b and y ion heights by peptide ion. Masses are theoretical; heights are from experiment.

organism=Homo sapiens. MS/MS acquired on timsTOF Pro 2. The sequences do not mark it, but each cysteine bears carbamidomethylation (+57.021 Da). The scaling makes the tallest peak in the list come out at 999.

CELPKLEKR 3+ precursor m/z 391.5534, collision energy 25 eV
(290.081,681) <b2>|(303.214,545) <y2>|(371.202,666) <b6++>
(385.748,893) <y6++>|(403.165,726) <b3>|(432.257,999) <y3>
(545.341,166) <y4>|(673.436,182) <y5>|(770.488,151) <y6>

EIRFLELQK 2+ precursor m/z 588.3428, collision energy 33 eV
(388.255,100) <y3>|(399.235,316) <b3>|(517.298,483) <y4>
(630.382,308) <y5>|(659.388,724) <b5>|(777.451,191) <y6>
(788.430,999) <b6>|(901.514,366) <b7>|(1029.573,92) <b8>

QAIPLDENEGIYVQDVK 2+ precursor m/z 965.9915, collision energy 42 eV
(313.187,999) <b3>|(361.208,500) <y3>|(410.240,381) <b4>
(489.267,457) <y4>|(523.324,85) <b5>|(588.335,449) <y5>
(638.351,85) <b6>|(751.398,610) <y6>|(864.483,186) <y7>
(881.436,508) <b8>|(921.504,195) <y8>|(1010.479,347) <b9>
(1050.547,508) <y9>|(1164.589,85) <y10>|(1180.584,135) <b11>
(1293.632,85) <y11>|(1343.648,330) <b12>|(1408.659,381) <y12>
(1618.796,796) <y14>

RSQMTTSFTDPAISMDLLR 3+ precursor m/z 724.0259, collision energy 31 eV
(470.221,492) <b8++>|(503.239,85) <b4>|(508.284,999) <y9++>
(516.314,384) <y4>|(520.745,200) <b9++>|(578.259,392) <b10++>
(604.287,169) <b5>|(626.785,192) <b11++>|(647.354,215) <y5>
(662.304,223) <b12++>|(705.335,215) <b6>|(734.387,415) <y6>
(762.362,330) <b14++>|(792.367,238) <b7>|(847.471,169) <y7>
(918.508,85) <y8>|(939.435,184) <b8>|(1015.560,269) <y9>
(1040.483,377) <b9>|(1130.587,438) <y10>|(1155.510,469) <b10>
(1323.600,315) <b12>|(1436.684,77) <b13>

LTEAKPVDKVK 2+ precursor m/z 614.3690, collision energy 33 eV
(215.139,536) <b2>|(374.276,424) <y3>|(415.219,815) <b4>
(489.303,184) <y4>|(543.314,400) <b5>|(685.424,999) <y6>
(739.435,80) <b7>|(813.519,480) <y7>|(884.556,360) <y8>
(982.557,384) <b9>|(1013.599,96) <y9>|(1081.625,344) <b10>

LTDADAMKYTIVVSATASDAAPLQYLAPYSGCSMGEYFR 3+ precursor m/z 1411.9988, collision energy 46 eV
(671.315,740) <y5>|(1048.514,482) <b21++>|(1069.987,362) <y18++>
(1106.439,448) <y9>|(1355.686,190) <b26++>|(1356.535,964) <y11>
(1363.615,706) <y25++>|(1391.204,448) <b27++>|(1439.731,362) <b28++>
(1453.588,207) <y12>|(1506.199,999) <y28++>|(1562.741,431) <y29++>

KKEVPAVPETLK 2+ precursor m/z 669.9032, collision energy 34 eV
(260.197,319) <y2>|(386.240,652) <b3>|(485.308,507) <b4>
(587.340,145) <y5>|(752.466,319) <b7>|(854.498,608) <y8>
(953.567,999) <y9>|(1079.609,362) <b10>|(1082.609,348) <y10>
(1210.704,333) <y11>

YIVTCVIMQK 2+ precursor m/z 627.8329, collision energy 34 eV
(277.155,327) <b2>|(376.223,148) <b3>|(406.212,123) <y3>
(477.271,210) <b4>|(519.296,130) <y4>|(618.364,382) <y5>
(637.301,364) <b5>|(778.395,179) <y6>|(879.443,148) <y7>
(978.511,999) <y8>|(980.494,308) <b8>|(1091.595,308) <y9>